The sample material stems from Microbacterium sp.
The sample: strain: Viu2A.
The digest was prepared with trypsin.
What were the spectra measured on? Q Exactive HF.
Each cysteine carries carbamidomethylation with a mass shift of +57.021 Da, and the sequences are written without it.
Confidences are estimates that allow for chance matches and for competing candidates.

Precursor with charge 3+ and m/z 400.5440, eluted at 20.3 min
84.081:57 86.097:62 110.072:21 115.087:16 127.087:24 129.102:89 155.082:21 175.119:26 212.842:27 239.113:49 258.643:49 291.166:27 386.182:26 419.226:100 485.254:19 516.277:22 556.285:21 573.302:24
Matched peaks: y3 = 291.166 | y5 = 419.226 | y6 = 516.277 | y6++ = 258.643 | y7 = 573.302 | b2 = 239.113 | b3 = 386.182 | b4 = 485.254 | b5 = 556.285 | y1-H2O = 129.102 | int GP-CO = 127.087 | int GP = 155.082 | imm K-NH3 = 84.081 | imm H = 110.072
Putative peptide: THFVAAGPGAGSK (confidence 0.99)
Calculated mass: 1198.6095 Da
Precursor mass error: +0.6 ppm
Explained intensity: 81%
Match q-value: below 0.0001
Measured neutral mass: 1198.610 Da
Stretches of unproven order: T1-H2, G9-A10, G11-K13